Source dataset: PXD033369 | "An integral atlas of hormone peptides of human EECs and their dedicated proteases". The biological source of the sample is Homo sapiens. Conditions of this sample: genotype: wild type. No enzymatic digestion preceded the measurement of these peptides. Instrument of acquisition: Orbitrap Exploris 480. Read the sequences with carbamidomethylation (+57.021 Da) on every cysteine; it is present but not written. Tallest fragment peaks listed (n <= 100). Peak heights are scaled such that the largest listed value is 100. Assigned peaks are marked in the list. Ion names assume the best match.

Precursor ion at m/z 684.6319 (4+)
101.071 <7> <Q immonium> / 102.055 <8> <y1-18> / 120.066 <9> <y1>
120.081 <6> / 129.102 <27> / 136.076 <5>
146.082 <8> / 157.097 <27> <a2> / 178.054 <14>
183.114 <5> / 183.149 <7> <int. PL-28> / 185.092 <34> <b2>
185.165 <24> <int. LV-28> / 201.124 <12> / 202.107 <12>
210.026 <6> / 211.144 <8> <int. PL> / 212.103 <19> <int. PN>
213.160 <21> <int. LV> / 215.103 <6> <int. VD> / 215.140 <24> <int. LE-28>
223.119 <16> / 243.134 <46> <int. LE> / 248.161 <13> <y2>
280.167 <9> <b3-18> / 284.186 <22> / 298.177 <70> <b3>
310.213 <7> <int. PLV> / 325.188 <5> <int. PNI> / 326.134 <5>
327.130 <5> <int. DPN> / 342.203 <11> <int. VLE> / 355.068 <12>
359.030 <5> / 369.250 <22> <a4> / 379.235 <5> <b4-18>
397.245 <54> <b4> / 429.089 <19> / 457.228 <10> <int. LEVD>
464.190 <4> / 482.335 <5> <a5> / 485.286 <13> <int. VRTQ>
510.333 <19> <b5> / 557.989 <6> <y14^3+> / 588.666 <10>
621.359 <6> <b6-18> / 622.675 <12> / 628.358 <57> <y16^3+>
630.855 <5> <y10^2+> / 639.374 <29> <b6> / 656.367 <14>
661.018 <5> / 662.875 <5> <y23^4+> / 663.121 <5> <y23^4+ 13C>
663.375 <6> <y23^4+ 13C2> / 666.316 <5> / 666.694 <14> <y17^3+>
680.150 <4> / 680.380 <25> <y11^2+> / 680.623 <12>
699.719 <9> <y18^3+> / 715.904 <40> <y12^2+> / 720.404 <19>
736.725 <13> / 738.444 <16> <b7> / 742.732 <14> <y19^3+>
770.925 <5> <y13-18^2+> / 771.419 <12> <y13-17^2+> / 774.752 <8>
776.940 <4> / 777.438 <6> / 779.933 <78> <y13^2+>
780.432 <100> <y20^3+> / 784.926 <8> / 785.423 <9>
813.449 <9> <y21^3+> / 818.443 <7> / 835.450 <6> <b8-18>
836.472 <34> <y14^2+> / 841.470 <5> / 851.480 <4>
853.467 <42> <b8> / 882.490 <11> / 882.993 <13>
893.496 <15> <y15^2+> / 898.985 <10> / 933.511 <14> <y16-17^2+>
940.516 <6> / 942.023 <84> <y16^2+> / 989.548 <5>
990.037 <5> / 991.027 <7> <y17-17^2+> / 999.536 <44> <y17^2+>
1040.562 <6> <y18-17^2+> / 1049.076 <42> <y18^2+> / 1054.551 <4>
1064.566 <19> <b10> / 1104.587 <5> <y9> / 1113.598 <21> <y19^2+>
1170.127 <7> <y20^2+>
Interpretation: SPLVLEVDPNIQAVRTQEKEQIKT, probability 99%
Modified residues: none; Calculated mass: 2734.4865 Da; Error: +4.4 ppm; Protein's organism: Homo sapiens; Measured neutral mass: 2734.498 Da